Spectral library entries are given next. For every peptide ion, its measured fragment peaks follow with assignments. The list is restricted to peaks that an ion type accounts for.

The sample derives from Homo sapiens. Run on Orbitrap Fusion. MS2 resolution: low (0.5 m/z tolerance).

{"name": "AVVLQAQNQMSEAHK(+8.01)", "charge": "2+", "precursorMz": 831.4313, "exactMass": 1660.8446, "m_z": [143.1,155.0,171.1,242.1,270.1,292.1,346.1,355.2,363.2,383.2,492.2,576.3,579.2,710.4,952.4,1062.5,1063.4,1080.5,1151.4,1262.5,1263.6,1279.5,1280.4,1392.6,1393.5], "I": [39,26,94,29,100,24,71,24,34,22,25,22,32,23,41,23,30,33,93,54,26,44,22,21,21], "ion": ["a2","y1","b2","a3","b3","y2","y3-NH3","a4","y3","b4","y4","y10++","y5","b7","y8","y9-H2O","y9-NH3","y9","y10","y11-NH3","y11-NH3 M+1","y11","y11 M+1","y12","y12 M+1"]}
Match confidence: firm

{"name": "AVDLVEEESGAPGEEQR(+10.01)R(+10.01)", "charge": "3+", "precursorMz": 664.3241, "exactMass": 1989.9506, "m_z": [171.1,185.2,286.1,333.1,371.2,399.1,446.3,479.4,498.3,510.3,531.9,553.9,599.5,618.4,682.7,738.5,747.4,797.0,853.5,873.3,874.3,911.1], "I": [21,17,45,8,13,15,14,8,8,13,9,29,10,19,21,24,96,78,36,20,11,100], "ion": ["b2","y1","b3","y2-H2O","a4","b4","y7++","y3","b5","y9++","y14+++","y10++","b12++","y11++","y12++","y13-H2O++ or b7-H2O","y13++","y14++","y15++","y7-H2O","y7-H2O M+1","y16++"]}
Match confidence: firm